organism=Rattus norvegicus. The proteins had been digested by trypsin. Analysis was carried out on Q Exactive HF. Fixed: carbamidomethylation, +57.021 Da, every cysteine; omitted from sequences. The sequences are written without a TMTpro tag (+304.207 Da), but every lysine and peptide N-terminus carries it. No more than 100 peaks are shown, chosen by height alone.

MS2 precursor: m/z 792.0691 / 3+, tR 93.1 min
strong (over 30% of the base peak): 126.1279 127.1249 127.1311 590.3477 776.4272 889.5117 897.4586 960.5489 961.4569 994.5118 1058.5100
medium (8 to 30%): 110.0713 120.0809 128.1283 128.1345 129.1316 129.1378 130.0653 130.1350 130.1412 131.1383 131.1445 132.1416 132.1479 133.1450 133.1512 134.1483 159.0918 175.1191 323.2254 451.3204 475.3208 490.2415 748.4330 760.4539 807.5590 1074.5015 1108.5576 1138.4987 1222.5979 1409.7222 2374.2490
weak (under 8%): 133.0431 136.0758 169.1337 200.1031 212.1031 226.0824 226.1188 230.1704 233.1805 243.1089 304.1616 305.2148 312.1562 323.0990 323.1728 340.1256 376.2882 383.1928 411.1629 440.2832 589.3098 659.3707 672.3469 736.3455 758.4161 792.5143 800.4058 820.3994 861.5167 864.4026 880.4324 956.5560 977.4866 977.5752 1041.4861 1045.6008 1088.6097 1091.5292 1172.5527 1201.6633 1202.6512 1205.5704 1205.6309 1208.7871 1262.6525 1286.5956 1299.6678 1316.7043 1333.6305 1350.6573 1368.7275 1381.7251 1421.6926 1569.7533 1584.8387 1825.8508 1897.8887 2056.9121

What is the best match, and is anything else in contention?
VADWLAQNNPPQM[Oxidation]VWER
How sure: very strong, 99%

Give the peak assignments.
b4 = 776.43, y8-CH4SO = 994.51, y8 = 1058.51, b3 = 590.35, b5 = 889.51, y7-CH4SO = 897.46, b6 = 960.55, tag reporter = 127.12, tag reporter = 126.13, y7 = 961.46, tag reporter = 127.13, tag reporter = 131.14, tag reporter = 130.14, tag reporter = 133.15, tag reporter = 128.13, tag reporter = 129.13, tag reporter = 128.13, tag reporter = 129.14, tag reporter = 132.14, tag reporter = 130.14, tag reporter = 131.14, tag reporter = 134.15, tag reporter = 132.15, W immonium = 159.09, tag reporter = 133.15, y9-CH4SO = 1108.56, a4 = 748.43, y1 = 175.12, y10-CH4SO = 1222.60, y3 = 490.24, b2 = 475.32, b7 = 1088.61, cleaved tag = 305.21, a5 = 861.52, y5-CH4SO = 672.35, internal AQ = 200.10, b8 = 1202.65, y9 = 1172.55, y6-CH4SO = 800.41, y2 = 304.16, y12-CH4SO = 1421.69, y4 = 589.31, b9-NH3 = 1299.67, y10 = 1286.60, y11-CH4SO = 1350.66, y5 = 736.35, y6 = 864.40, a1 = 376.29, y8-NH3 = 1041.49, internal PQ = 226.12, b9 = 1316.70, internal QN = 243.11, internal PPQ = 323.17, internal NP = 212.10, b4-H2O = 758.42

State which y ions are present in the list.
y1, y2, y3, y4, y5, y6, y7, y8, y9 and y10.

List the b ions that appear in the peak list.
b2, b3, b4, b5, b6, b7, b8 and b9.

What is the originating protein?
Centrosomal protein 170 (Cep170, A0A0G2K315), residues 332 to 348 (other genes whose proteins hold it: 1).

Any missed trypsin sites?
It has none.